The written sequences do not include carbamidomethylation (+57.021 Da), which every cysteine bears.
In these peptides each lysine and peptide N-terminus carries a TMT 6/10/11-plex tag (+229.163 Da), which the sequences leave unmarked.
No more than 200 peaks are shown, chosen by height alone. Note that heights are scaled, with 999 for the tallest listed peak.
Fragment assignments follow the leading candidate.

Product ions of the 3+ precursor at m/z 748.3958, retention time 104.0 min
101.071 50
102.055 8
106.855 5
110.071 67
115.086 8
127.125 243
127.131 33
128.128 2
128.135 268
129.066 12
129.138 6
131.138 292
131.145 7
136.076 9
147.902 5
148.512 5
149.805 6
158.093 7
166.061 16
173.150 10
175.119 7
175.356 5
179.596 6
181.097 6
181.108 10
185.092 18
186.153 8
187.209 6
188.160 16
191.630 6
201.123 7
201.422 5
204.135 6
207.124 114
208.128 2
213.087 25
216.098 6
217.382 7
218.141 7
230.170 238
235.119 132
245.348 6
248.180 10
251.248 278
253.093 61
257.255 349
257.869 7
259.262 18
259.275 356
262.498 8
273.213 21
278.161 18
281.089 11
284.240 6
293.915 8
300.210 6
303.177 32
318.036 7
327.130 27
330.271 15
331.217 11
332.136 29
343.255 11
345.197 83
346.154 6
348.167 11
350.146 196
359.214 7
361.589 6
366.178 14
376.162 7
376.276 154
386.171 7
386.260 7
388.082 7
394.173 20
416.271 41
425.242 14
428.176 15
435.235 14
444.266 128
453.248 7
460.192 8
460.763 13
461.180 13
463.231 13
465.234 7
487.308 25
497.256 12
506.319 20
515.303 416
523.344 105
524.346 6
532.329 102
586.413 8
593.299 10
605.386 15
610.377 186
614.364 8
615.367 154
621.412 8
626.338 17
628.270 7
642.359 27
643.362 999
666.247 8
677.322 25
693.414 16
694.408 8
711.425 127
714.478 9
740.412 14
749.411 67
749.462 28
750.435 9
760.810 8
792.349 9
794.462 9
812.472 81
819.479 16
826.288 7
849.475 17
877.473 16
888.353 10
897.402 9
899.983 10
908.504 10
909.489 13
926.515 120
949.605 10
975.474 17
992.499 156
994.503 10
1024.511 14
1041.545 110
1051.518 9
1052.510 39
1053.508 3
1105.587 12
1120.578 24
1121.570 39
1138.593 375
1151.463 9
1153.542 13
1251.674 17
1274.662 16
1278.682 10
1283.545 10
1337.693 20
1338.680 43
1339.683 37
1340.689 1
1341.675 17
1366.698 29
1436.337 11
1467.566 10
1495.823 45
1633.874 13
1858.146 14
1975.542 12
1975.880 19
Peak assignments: 376.276: y1 +K | 523.344: y2 +F | 610.377: y3 +S | 711.425: y4 +T | 812.472: y5 +T | 926.515: y6 +N | 1041.545: y7 +D | 1138.593: y8 +P | 1251.674: y9 +L | 626.338: y9^2 | 1366.698: y10 +D | 345.197: b1 +D | 444.266: b2 +V | 515.303: b3 +A | 643.362: b4 +Q | 740.412: b5 +P | 877.473: b6 +H | 992.499: b7 +D | 1105.587: b8 +L | 506.319: y2-17 | 693.414: y4-18 | 794.462: y5-18 | 908.504: y6-18 | 909.489: y6-17 | 1024.511: y7-17 | 1120.578: y8-18 | 1121.570: y8-17 | 975.474: b7-17 | 416.271: a2 | 487.308: a3 | 615.367: a4 | 849.475: a6 | 185.092: internal PD-28 | 207.124: internal PH-28 | 213.087: internal PD | 216.098: internal NT | 235.119: internal PH | 253.093: internal HD | 327.130: internal PDN | 350.146: internal PHD | 366.178: internal HDL | 428.176: internal PDNT | 463.231: internal PHDL | 101.071: Q immonium | 110.071: H immonium | 230.170: whole tag | 127.125: reporter | 127.131: reporter | 128.128: reporter | 128.135: reporter | 129.138: reporter | 131.138: reporter | 131.145: reporter | 208.128: internal PH-28 iso1 | 524.346: y2 iso1
Best hit: DVAQPHDLPDNTTSFK
Match confidence: 99%
Calculated monoisotopic mass: 2242.1636 Da | Error: +0.9 ppm | Cleavages seen: 15 of 15 | Observed mass: 2242.166 Da | Order taken from the database: none

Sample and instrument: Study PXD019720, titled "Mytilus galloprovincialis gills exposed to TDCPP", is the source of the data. The sample material stems from Mytilus galloprovincialis. Enzyme: trypsin. MS used: LTQ Orbitrap Elite.